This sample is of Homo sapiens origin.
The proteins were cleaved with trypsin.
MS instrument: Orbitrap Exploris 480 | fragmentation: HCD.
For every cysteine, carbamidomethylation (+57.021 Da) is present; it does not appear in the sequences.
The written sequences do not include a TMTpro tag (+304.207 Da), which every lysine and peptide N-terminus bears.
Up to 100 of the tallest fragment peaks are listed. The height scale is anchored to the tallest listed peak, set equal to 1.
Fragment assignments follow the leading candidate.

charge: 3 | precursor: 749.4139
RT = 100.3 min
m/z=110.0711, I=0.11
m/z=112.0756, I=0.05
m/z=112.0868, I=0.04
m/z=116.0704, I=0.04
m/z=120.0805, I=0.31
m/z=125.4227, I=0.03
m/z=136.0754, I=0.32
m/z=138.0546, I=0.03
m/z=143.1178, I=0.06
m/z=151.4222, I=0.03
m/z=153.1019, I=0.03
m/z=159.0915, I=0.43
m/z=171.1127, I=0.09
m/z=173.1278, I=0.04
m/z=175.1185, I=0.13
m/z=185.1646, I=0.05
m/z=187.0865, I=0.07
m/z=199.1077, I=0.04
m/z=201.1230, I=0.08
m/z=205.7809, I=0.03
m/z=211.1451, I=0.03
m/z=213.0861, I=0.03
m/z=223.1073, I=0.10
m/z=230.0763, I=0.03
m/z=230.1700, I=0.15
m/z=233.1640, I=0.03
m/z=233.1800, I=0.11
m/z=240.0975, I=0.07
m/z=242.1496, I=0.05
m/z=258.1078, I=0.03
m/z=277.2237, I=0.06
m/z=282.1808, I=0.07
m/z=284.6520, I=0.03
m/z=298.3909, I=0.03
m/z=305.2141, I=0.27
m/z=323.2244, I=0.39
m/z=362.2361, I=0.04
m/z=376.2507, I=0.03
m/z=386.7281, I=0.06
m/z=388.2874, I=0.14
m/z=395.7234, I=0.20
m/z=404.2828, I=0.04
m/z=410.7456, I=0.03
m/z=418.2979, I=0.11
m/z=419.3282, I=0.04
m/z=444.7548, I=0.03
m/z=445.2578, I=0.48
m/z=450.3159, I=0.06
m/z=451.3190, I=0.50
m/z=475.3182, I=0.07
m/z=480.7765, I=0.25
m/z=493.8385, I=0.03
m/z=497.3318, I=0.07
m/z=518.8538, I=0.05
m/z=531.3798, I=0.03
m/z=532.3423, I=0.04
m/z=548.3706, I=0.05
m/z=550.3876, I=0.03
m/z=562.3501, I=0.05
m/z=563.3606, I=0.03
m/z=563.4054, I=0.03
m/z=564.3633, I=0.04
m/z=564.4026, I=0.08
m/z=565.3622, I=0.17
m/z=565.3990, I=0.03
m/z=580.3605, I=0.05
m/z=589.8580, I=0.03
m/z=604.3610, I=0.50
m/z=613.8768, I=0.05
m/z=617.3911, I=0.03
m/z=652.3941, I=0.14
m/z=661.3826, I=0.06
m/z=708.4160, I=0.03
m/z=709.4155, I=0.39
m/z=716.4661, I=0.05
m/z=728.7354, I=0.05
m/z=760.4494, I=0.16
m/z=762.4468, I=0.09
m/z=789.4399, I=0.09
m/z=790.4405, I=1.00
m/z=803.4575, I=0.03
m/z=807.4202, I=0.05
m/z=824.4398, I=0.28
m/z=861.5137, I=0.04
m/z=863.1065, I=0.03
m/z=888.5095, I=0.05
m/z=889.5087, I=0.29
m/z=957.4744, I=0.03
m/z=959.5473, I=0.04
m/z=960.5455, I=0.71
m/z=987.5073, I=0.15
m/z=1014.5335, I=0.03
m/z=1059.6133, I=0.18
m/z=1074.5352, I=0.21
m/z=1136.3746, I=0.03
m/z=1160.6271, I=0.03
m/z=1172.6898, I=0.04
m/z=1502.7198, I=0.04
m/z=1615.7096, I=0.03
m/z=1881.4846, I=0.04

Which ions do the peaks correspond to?
451.3190  y1
565.3622  y2
652.3941  y3
709.4155  y4
824.4398  y5
987.5073  y6
1074.5352  y7
362.2361  b1
475.3182  b2
604.3610  b3
790.4405  b4
889.5087  b5
960.5455  b6
1059.6133  b7
1172.6898  b8
807.4202  y5-NH3
762.4468  a4
861.5137  a5
143.1178  internal VA-CO
171.1127  internal VA
173.1278  internal IS-CO
201.1230  internal IS
136.0754  imm(Y)
159.0915  imm(W)
305.2141  cleaved tag

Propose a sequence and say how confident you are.
1. GLEWVAVISYDGSNK: 99%

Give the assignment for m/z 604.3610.
The peak at m/z 604.3610 comes from b3, that is, the first 3 residues (GLE), charge 1+.

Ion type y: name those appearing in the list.
y1, y2, y3, y4, y5, y6 and y7.

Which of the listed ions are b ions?
b1, b2, b3, b4, b5, b6, b7 and b8.

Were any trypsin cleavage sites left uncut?
No, none.